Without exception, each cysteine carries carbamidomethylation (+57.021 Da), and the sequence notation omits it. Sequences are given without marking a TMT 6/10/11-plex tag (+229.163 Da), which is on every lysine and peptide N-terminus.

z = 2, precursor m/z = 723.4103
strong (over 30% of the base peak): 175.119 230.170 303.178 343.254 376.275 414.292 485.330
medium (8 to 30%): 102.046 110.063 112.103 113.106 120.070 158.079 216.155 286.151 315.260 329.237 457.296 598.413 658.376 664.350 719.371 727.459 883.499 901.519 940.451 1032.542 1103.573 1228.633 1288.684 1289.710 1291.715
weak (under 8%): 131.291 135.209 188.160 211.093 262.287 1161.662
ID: LAALESSIEQR
Posterior probability: 99%
Formula: C59[13C]4H109N16[15N]O21
Precursor error: -1.9 ppm
Explained intensity: 58%
Protein: Serine/threonine-protein kinase SMG1 (SMG1, Q96Q15)
Position in protein: 3250-3260
Peak identities: {"230.17": "tag ion", "175.12": "y1+", "485.33": "b3+", "343.25": "b1+", "414.29": "b2+", "303.18": "y2+", "315.26": "a1+", "883.50": "b7-H2O+", "598.41": "b4+", "719.37": "y6+", "901.52": "b7+", "1103.57": "y10+", "1032.54": "y9+", "727.46": "b5+", "286.15": "y2-NH3+"}

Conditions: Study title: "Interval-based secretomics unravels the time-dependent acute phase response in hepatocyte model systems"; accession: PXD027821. The sample comes from Homo sapiens. The study measures time-resolved protein secretion of the hepatocyte cell lines HepG2 and HepaRG after acute-phase stimulation with IL1b or IL6, using short serum-free collection windows over several days. It also tests ADAM and matrix metalloprotease inhibitors, such as TAPI-0, for their effect on cell surface shedding. Samples were multiplexed with TMT labels. Recorded for this sample: material: secretome (cell culture supernatant). The digesting enzyme was trypsin. Spectra were acquired on Q Exactive.